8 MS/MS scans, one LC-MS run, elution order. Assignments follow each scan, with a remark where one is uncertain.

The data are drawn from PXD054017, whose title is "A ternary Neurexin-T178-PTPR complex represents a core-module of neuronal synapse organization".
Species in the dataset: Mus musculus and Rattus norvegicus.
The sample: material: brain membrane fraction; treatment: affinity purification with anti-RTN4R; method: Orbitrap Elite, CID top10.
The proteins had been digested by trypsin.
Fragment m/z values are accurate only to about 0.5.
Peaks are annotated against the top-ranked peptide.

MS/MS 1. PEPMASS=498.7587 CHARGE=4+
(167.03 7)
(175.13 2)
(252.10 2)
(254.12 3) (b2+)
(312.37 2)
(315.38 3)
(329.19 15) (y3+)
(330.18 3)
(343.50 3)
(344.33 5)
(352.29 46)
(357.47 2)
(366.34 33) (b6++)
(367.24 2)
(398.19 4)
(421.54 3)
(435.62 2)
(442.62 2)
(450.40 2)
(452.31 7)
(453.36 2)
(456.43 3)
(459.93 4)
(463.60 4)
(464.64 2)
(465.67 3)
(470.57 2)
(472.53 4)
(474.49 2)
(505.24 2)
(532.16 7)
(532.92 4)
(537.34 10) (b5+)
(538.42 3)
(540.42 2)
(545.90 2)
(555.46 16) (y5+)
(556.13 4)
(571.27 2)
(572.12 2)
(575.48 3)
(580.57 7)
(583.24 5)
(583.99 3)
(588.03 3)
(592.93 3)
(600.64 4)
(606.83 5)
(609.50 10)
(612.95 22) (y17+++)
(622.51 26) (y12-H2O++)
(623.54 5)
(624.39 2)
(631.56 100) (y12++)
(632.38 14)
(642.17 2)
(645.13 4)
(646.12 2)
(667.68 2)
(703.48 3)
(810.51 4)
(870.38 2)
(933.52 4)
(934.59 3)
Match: RPPEGH[Carbamidomethyl]PTPRPASPEPGR [0.50]; else RPPE[Carbamidomethyl]GHPTPRPASPEPGR [0.15]; else [Carbamidomethyl]-RPPEGHPTPRPASPEPGR [0.05]
The fragments leave the site open.
Precursor neutral mass: 1991.006 Da

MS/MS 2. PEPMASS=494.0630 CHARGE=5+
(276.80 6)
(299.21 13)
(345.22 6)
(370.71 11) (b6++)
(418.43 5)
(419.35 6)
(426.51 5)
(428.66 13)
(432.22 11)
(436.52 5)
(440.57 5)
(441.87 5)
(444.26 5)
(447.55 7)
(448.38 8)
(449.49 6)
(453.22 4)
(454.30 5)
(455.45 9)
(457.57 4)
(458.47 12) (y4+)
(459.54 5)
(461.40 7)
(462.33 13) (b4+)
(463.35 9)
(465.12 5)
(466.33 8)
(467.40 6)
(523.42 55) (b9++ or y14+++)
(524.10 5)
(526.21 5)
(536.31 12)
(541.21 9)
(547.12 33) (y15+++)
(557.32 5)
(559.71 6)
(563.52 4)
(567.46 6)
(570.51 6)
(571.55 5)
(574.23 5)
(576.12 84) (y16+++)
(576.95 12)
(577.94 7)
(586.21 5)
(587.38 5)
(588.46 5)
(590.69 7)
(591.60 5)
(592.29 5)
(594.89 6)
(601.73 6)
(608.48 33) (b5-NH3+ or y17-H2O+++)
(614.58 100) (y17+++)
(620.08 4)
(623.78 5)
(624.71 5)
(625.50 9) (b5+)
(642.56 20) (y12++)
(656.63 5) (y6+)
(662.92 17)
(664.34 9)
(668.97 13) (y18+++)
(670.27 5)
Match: AKYVYDSAFHPDTGEKVVLIGR with an M+1 precursor [0.99]
Elemental formula: C113H173N29O33 | Explained intensity: 53% | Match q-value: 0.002 | Precursor neutral mass: 2465.279 Da (M+1 peak)

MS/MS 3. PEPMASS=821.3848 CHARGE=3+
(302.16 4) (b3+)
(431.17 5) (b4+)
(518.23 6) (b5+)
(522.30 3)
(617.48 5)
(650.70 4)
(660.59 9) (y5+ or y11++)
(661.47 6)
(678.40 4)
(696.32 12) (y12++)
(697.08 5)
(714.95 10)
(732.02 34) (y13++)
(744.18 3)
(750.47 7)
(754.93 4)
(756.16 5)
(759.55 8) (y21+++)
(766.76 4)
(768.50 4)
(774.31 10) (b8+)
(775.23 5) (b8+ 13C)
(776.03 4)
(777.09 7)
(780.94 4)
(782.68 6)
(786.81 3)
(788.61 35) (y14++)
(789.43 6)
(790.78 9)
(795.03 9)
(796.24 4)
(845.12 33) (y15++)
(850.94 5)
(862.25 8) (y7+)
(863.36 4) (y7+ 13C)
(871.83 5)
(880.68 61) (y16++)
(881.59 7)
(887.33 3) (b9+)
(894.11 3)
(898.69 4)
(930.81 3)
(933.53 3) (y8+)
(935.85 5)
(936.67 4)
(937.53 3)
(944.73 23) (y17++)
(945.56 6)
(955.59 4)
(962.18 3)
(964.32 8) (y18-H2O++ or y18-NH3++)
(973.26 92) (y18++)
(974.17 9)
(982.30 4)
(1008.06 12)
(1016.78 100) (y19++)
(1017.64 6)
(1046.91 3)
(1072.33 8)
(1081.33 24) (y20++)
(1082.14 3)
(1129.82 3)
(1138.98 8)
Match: [Formyl]-SADESGQALLAASHYASDEVREK [0.85]
Elemental formula: C102H160N30O41 | Explained intensity: 68% | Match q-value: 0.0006 | Precursor neutral mass: 2461.133 Da

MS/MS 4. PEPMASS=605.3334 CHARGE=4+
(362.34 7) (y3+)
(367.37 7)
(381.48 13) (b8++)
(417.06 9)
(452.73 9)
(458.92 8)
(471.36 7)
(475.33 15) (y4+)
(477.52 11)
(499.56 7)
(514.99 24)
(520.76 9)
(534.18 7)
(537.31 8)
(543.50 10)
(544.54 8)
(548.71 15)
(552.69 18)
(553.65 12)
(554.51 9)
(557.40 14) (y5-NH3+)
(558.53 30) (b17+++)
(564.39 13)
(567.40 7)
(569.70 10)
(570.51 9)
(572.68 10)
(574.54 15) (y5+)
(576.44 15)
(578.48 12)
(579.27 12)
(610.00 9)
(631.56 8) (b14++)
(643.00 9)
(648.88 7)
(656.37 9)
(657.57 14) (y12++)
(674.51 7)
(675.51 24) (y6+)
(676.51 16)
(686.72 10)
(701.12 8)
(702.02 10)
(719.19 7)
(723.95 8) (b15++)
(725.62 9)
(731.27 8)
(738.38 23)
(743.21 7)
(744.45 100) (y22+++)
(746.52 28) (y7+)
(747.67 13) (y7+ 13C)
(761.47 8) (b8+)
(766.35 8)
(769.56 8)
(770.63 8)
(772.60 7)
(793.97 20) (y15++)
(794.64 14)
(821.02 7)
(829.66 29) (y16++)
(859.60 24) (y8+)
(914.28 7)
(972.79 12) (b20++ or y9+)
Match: STGGHALHAGSEGVK[Carbamidomethyl]LLATVLSQK [0.65]; else STGGHALHAGSE[Carbamidomethyl]GVKLLATVLSQK [0.05]
The fragments leave the site open.
Precursor neutral mass: 2417.304 Da

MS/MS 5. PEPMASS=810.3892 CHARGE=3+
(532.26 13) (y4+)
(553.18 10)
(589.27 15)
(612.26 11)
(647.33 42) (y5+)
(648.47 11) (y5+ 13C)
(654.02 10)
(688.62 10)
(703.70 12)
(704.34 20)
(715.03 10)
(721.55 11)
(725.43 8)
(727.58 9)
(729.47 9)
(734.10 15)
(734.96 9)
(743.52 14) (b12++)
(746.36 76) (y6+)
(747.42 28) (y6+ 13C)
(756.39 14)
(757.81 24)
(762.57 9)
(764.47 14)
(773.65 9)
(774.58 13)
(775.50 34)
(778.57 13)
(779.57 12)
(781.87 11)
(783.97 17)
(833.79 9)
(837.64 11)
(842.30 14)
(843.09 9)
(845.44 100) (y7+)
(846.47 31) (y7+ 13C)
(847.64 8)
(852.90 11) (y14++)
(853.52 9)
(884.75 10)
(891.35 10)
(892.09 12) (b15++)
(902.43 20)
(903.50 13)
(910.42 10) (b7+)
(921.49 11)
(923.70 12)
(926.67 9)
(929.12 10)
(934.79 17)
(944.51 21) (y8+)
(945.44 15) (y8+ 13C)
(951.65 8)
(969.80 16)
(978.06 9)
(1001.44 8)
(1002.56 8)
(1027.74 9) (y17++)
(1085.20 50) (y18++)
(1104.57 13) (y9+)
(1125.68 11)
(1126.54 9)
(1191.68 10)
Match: IFDDAYK[Carbamidomethyl]SQLSC[Carbamidomethyl]VVVDDIER [0.40]
Precursor neutral mass: 2428.146 Da

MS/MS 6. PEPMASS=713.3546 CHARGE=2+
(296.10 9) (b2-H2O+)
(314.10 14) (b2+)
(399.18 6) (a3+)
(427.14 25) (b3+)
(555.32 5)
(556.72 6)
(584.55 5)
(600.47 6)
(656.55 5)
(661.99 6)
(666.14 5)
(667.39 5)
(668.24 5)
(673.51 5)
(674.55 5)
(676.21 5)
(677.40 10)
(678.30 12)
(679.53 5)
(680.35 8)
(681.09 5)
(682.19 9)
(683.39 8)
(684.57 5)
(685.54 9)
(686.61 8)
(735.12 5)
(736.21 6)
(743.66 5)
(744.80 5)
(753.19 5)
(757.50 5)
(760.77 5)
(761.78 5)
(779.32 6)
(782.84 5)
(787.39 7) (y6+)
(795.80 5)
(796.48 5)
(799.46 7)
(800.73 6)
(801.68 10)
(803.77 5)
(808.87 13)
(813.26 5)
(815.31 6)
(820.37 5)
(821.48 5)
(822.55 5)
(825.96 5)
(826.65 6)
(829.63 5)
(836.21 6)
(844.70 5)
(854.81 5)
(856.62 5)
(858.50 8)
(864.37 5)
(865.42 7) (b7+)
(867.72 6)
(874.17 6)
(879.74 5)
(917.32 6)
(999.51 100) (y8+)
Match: [Formyl]-VWIPDPEEVWK [0.85]
Elemental formula: C69H96N14O19 | Explained intensity: 33% | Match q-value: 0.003 | Precursor neutral mass: 1424.695 Da

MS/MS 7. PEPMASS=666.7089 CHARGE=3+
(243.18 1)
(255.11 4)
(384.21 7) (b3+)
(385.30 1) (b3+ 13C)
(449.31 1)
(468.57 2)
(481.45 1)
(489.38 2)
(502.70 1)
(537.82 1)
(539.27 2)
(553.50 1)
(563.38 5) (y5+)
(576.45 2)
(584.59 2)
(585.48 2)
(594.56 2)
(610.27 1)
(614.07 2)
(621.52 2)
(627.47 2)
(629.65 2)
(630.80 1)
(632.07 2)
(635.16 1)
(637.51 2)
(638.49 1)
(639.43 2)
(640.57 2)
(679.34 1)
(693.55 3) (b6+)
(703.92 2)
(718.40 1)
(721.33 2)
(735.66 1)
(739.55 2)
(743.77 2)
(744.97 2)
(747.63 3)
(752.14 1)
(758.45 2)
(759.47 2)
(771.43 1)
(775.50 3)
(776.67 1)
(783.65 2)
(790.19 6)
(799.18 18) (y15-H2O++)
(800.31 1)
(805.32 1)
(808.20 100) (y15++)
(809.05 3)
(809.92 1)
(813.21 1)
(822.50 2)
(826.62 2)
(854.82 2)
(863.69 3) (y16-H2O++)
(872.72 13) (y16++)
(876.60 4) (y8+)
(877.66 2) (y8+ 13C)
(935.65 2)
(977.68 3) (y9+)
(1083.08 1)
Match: [Formyl]-LLEPLVTQVTTLVNTSNK [0.85]
Elemental formula: C88H152N22O30 | Explained intensity: 62% | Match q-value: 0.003 | Precursor neutral mass: 1997.105 Da

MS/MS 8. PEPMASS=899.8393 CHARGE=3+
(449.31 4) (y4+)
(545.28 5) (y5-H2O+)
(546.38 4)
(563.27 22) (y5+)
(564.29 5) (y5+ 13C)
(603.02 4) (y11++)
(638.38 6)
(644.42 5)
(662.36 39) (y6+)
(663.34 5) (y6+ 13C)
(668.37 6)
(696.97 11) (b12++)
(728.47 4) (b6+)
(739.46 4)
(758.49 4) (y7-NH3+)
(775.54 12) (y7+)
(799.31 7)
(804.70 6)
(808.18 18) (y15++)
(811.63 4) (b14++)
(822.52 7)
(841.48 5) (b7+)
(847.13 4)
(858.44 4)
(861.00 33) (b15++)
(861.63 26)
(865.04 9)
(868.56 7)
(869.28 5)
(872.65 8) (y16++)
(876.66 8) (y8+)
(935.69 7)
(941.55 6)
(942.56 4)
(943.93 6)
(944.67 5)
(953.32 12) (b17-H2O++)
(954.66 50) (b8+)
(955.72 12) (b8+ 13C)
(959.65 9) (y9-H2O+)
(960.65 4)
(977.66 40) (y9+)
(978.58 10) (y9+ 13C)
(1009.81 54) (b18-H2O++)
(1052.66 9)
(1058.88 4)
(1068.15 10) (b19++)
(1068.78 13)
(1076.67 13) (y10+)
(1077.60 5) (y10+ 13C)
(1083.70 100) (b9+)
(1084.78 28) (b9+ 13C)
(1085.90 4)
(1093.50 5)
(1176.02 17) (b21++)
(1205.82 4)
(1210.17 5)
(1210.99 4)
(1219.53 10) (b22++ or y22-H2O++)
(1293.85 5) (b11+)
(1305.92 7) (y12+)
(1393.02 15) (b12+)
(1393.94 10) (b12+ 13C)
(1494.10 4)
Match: [Formyl]-TLTVERLLEPLVTQVTTLVNTSNK [0.45]; else T[Formyl]LTVERLLEPLVTQVTTLVNTSNK [0.05]; else TLT[Formyl]VERLLEPLVTQVTTLVNTSNK [0.05]
The fragments leave the site open.
Precursor neutral mass: 2696.496 Da